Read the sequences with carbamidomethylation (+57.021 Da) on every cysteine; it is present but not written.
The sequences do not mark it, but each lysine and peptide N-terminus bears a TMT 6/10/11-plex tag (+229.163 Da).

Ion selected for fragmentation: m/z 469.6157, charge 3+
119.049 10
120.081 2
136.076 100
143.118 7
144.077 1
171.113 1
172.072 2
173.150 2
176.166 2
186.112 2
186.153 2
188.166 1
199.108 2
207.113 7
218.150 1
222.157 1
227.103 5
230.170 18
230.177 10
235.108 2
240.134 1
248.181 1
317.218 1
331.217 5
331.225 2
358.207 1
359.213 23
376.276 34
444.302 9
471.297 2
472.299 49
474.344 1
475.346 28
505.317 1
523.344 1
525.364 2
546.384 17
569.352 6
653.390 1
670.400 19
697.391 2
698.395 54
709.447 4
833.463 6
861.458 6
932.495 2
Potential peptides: {"ELPEYAVK": "99%"}
Modifications: only the fixed ones
Monoisotopic mass: 1405.8223 Da
Mass error: +2.1 ppm
Matched intensity: 88%
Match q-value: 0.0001
Protein match: Vitamin D-binding protein (GC, Q3MHN5)
Location: 276-283
Taxon: Bos taurus
Observed mass: 1405.825 Da
Order not fixed by the main ion series: none
Explained peaks: immonium Y = 136.076, internal-AV-CO = 143.118, internal-AV = 171.113, internal-PE-CO = 199.108, internal-YA-CO = 207.113, internal-PE = 227.103, whole tag = 230.170, internal-YA = 235.108, a1+ = 331.217, b1+ = 359.213, y1+ = 376.276, a2+ = 444.302, b2+ = 472.299, y2+ = 475.346, y3+ = 546.384, b3+ = 569.352, a4+ = 670.400, b4+ = 698.395, y4+ = 709.447, a5+ = 833.463, b5+ = 861.458, b6+ = 932.495

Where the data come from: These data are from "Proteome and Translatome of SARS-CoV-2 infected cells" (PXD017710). The sample material stems from Homo sapiens. Experimental condition: run type: fraction series; material: cells; fraction: 3. The sample was digested using trypsin. The spectra come from Q Exactive HF, and fragmentation was by HCD.